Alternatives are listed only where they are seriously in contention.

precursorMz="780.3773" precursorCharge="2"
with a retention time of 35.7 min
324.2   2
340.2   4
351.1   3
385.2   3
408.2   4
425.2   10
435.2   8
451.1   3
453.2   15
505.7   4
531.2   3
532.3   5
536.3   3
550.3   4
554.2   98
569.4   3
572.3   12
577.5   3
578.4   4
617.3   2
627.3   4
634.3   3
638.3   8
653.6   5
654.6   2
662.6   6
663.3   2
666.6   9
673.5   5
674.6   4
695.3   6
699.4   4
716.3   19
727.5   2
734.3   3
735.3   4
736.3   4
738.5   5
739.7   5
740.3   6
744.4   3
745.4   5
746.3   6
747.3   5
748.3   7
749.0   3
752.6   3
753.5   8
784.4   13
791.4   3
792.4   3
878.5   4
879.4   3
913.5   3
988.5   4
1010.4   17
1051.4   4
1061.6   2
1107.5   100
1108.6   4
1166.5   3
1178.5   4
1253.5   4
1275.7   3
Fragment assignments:
| m/z | ion |
|---|---|
| 425.2 | a6 |
| 435.2 | b6-H2O |
| 453.2 | b6 |
| 505.7 | y9++ |
| 532.3 | b7-H2O |
| 550.3 | b7 |
| 554.2 | y10++ |
| 572.3 | y5 |
| 638.3 | y12++ |
| 666.6 | y13++ |
| 695.3 | y14++ |
| 784.4 | y7 |
| 913.5 | y8 |
| 988.5 | b11 |
| 1010.4 | y9 |
| 1107.5 | y10 |
| 1108.6 | y10 isotope |
| 1178.5 | y11 |
| 1275.7 | y12 |
Sequence: GLGGPAPPEPDS(fo)GPQR
Match probability: 85%
Alternative assignments: something unlisted (15%)
Elemental formula: C66H102N20O24 | Precursor mass error: +1.6 ppm | Intensity explained: 63% | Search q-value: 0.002 | Measured neutral mass: 1558.740 Da | Residues the ladder does not order: G1-L2, P10-D11, S12-R16

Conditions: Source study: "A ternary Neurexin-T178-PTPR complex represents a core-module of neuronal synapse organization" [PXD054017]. Organisms in this study: Mus musculus and Rattus norvegicus. Proteins were proteolysed with trypsin. Fragmentation by CID. Fragment tolerance: 0.5 m/z.